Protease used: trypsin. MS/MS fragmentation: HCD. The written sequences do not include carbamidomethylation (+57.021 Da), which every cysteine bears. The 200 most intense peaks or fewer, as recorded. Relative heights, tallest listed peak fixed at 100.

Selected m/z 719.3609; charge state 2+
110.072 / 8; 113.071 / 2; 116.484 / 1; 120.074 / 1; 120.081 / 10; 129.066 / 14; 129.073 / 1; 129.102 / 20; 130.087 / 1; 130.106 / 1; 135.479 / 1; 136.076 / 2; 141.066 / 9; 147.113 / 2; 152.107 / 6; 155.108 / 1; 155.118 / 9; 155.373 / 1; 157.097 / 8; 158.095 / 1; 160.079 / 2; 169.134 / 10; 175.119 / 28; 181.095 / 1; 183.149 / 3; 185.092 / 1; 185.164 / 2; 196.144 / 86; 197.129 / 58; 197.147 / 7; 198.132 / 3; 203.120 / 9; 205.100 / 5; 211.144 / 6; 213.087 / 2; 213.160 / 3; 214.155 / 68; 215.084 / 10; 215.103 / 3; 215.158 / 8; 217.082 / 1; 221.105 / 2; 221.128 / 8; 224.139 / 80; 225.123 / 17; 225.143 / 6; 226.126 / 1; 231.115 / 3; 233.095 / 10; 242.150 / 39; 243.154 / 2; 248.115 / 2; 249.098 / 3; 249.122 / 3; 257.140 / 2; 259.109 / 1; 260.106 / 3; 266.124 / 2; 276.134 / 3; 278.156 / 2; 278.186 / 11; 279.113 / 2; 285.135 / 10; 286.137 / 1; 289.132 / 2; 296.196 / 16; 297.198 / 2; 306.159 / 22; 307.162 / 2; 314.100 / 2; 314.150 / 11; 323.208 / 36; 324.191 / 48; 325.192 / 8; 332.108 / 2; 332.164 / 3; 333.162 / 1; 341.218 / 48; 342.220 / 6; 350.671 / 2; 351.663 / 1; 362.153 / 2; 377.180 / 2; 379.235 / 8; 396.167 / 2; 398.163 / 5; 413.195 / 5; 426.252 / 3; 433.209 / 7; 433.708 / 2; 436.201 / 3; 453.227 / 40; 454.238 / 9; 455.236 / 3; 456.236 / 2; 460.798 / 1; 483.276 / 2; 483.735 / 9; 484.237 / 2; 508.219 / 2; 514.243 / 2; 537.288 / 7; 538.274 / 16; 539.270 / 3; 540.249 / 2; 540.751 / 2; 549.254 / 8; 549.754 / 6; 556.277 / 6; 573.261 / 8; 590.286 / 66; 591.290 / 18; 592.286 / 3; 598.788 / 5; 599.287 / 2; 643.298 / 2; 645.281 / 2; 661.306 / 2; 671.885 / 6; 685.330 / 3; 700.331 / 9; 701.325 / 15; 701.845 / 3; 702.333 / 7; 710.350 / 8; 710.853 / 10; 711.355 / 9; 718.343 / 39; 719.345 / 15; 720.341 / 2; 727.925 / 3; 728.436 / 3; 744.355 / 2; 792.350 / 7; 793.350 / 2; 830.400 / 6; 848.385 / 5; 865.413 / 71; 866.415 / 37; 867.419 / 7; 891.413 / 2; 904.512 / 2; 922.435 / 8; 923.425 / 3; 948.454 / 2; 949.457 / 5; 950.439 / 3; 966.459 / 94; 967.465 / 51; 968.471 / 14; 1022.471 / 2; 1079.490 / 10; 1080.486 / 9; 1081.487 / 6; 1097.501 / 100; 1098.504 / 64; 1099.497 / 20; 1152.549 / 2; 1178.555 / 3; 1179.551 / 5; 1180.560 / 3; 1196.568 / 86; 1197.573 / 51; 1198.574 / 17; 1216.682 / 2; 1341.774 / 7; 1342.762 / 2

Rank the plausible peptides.
QLVMTFQHFMR
How sure: confident

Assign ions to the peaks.
y8 1097.501 | y7 966.459 | y9 1196.568 | b2-H2O 224.139 | y6 865.413 | a2 214.155 | y4 590.286 | y8 isotope 1098.504 | y7 isotope 967.465 | y9 isotope 1197.573 | b3-NH3 324.191 | b3 341.218 | y3 453.227 | b2 242.150 | y6 isotope 866.415 | b3-H2O 323.208 | y1 175.119 | y2 306.159 | y4 isotope 591.290 | b2-NH3 225.123 | y9 2nd isotope 1198.574 | y7 2nd isotope 968.471 | internal-VMT-H2O 314.150 | y8-H2O 1079.490 | p-H2O++ isotope 710.853 | internal-HF 285.135 | internal-MT 233.095 | imm(F) 120.081 | internal-MT-H2O 215.084 | internal-VM-CO 203.120 | y7++ 483.735 | y8-H2O isotope 1080.486 | p-H2O++ 2nd isotope 711.355 | internal-TF-CO 221.128 | p-H2O++ 710.350 | y8++ 549.254 | y4-NH3 573.261 | imm(H) 110.072 | b3-NH3 isotope 325.192 | a2 isotope 215.158 | y6 2nd isotope 867.419 | y6++ 433.209 | b5-NH3 556.277 | b3 isotope 342.220 | y8-H2O 2nd isotope 1081.487 | b2-H2O isotope 225.143 | y8++ isotope 549.754 | y9++ 598.788 | y9-NH3 1179.551 | internal-MT-CO 205.100 | internal-FQH 413.195 | y6-NH3 848.385 | internal-FQ 276.134 | y9-H2O 1178.555 | internal-VM 231.115 | internal-LV 213.160 | internal-VMT 332.164 | y3-NH3 436.201 | internal-TF 249.122 | y9-NH3 isotope 1180.560 | y8-H2O++ 540.249 | y9++ isotope 599.287 | internal-QH 266.124 | y2 isotope 307.162 | internal-TFQ 377.180 | y8-H2O++ isotope 540.751 | internal-LV-CO 185.164 | internal-MTFQ 508.219 | internal-TFQH 514.243 | b2 isotope 243.154 | y7++ isotope 484.237 | y7-H2O 948.454 | internal-HF-CO 257.140 | y2-NH3 289.132 | y6++ isotope 433.708 | internal-HF isotope 286.137 | y1-NH3 158.095 | b2-NH3 isotope 226.126

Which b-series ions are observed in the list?
b2 and b3.

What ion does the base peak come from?
m/z 1097.501 = y8; the last 8 residues (MTFQHFMR), charge 1+.